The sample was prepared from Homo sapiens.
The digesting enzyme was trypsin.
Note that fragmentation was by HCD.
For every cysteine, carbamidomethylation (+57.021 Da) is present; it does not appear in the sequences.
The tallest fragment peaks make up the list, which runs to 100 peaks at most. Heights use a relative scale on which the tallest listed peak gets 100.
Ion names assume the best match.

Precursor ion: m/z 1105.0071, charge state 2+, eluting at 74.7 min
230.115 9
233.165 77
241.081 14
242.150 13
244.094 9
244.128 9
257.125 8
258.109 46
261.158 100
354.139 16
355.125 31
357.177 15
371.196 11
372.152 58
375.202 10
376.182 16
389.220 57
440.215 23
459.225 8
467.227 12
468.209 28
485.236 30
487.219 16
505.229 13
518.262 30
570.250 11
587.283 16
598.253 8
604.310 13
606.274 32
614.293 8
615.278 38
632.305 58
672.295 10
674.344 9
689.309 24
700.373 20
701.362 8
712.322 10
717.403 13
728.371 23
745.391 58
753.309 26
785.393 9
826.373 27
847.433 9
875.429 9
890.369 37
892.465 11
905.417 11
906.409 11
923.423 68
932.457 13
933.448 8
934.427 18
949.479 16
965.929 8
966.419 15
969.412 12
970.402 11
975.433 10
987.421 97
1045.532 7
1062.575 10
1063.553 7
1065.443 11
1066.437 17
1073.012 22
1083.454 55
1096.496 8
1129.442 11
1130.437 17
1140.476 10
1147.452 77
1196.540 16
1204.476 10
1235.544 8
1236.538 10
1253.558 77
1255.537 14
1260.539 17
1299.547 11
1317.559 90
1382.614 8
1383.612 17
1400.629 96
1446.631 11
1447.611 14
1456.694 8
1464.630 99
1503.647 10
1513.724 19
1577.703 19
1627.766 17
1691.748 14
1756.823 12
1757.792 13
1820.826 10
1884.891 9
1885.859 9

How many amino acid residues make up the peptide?
It has 18 residues.

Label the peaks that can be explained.
230.115,int(QE-28)
233.165,a2
242.150,int(IQ)
244.094,int(EN)
244.128,y2-17
258.109,int(QE)
261.158,b2
354.139,int(QEN-18)
357.177,int(ENI)
371.196,int(IQE)
372.152,int(QEN)
375.202,int(NIF)
376.182,y3
389.220,b3
485.236,int(IQEN)
487.219,y4-18
505.229,y4
518.262,b4
604.310,a5
606.274,y5
614.293,b5-18
615.278,b5-17
632.305,b5
689.309,y6-64
728.371,b6-17
745.391,b6
753.309,y6
826.373,y7-64
875.429,b7-17
890.369,y7
892.465,b7
923.423,y8-64
932.457,b8-17
949.479,b8
965.929,b16-18^2
966.419,b16-17^2
969.412,y8-18
970.402,y8-17
987.421,y8
1045.532,b9-17
1062.575,b9
1073.012,prec-64^2
1083.454,y9-64
1096.496,prec-17^2
1129.442,y9-18
1130.437,y9-17
1147.452,y9
1196.540,y10-64
1253.558,y11-64
1260.539,y10
1299.547,y11-18
1317.559,y11
1400.629,y12-64
1446.631,y12-18
1447.611,y12-17
1456.694,b12
1464.630,y12
1577.703,y13
1627.766,y14-64
1691.748,y14

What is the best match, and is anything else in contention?
FIQENIFGICPHM(ox)TEDNK
Certainty: 99%

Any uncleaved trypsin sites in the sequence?
Zero missed sites.